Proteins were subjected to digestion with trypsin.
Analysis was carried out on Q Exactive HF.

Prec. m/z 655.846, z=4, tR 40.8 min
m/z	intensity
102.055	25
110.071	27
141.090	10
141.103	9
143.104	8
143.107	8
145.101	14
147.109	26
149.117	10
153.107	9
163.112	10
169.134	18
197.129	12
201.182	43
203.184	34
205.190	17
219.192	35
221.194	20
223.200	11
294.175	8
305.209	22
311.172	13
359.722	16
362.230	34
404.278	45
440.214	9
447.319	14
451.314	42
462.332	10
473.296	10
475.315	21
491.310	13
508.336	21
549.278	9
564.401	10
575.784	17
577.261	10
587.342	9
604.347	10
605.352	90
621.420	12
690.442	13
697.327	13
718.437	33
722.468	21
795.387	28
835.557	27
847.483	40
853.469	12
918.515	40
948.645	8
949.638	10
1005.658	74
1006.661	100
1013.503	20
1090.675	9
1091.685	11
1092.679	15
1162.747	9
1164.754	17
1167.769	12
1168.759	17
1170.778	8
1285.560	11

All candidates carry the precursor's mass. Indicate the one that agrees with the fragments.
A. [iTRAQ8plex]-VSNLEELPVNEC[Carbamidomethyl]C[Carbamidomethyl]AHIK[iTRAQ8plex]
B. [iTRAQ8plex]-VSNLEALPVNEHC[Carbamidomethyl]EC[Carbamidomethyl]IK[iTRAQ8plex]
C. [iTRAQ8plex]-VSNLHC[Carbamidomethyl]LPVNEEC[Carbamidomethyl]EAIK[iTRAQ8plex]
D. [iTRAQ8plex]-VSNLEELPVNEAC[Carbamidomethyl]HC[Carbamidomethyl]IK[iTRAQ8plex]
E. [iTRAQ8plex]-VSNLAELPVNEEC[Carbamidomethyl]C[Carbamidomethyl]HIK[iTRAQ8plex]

Option B. Matching b and y ions: 7 for A, 13 for B, 6 for C, 7 for D and 10 for E.

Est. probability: 99%
Fragment matches: 102.055 is Imm-E, 110.071 is Imm-H, 305.209 is whole tag, 311.172 is internal PVN, 404.278 is b1, 440.214 is internal PVNE, 451.314 is y1, 473.296 is b2-H2O, 491.310 is b2, 564.401 is y2, 575.784 is y6^2, 587.342 is b3-H2O, 605.352 is b3, 690.442 is a4, 697.327 is y8^2, 718.437 is b4, 795.387 is y10^2, 847.483 is b5, 853.469 is y4, 918.515 is b6, 1013.503 is y5